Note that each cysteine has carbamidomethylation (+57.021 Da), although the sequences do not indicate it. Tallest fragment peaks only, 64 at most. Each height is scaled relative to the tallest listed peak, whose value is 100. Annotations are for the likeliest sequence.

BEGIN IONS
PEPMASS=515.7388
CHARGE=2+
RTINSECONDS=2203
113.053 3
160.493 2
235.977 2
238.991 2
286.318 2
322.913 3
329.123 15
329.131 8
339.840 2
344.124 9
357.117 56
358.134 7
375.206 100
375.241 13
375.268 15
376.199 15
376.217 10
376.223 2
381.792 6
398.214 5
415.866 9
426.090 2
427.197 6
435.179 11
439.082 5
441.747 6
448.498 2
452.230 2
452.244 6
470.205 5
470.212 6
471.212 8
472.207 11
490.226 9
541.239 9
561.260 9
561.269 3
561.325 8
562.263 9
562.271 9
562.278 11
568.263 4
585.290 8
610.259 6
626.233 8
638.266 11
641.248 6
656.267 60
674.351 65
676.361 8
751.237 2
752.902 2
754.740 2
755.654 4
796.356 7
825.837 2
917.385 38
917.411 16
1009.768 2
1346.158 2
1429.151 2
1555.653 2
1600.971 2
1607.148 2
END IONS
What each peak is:
375.206,y3 +PMK
490.226,y4 +D
561.269,y5 +A
674.351,y6 +L
917.385,y7 +Y[+79.9663]
357.117,b2 +LY[+79.9663]
470.205,b3 +L
541.239,b4 +A
656.267,b5 +D
638.266,b5-H2O
329.123,a2
344.124,int(DPM)
Best hit: LY[+79.9663]LADPMK [confident, 99%]
Monoisotopic mass: 1029.4606 Da | Matched intensity: 56% | Backbone bonds with an ion: 5 of 7 | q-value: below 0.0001 | Protein: Signal recognition particle 9 kDa protein (SRP9, P49458) | Position in protein: 17-24 | Species: Homo sapiens | Stretches of unproven order: P6-K8

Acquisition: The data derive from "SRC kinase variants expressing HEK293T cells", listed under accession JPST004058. The sample was sourced from Homo sapiens. The sample: strain: HEK293T; material: cell lysate; extract: TiO2 phosphopeptide enrichment. Digestion of the proteins employed trypsin.